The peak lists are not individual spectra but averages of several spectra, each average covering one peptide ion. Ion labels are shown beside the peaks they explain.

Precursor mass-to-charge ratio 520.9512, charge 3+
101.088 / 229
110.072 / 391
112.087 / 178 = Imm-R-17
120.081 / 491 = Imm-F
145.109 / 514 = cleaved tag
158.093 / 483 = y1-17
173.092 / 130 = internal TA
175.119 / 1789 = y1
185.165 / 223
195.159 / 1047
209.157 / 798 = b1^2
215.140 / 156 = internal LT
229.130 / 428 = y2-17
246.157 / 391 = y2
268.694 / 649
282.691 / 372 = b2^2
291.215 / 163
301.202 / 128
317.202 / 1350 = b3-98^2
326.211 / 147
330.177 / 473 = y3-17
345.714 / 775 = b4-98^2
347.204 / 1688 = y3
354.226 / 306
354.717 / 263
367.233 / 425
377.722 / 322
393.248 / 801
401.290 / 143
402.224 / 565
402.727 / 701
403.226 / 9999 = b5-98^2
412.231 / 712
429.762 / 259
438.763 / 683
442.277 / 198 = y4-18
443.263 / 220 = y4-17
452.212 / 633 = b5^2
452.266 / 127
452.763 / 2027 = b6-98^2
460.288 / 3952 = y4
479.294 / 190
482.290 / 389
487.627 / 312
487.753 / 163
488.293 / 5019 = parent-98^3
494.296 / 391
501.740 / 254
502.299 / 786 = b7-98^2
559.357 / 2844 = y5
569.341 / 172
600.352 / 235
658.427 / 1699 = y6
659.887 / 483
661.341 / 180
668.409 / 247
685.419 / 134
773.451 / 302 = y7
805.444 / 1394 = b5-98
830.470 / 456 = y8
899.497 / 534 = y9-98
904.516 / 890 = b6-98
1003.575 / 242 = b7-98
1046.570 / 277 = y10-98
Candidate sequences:
  [+144.1021]-K[+144.1021]FS[+79.9663]GDVVLTAR (99%)
Chemical formula: C61[13C]6H114N17[15N]2O21P
Monoisotopic mass: 1559.8316 Da
Share of listed intensity explained: 78%
Bonds covered: 10 of 10
From protein: Carbonyl reductase [NADPH] 3 (Cbr3, Q8K354)
Residues whose order the peaks leave open: none

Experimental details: Material from Mus musculus was analysed. Fragmentation technique: HCD.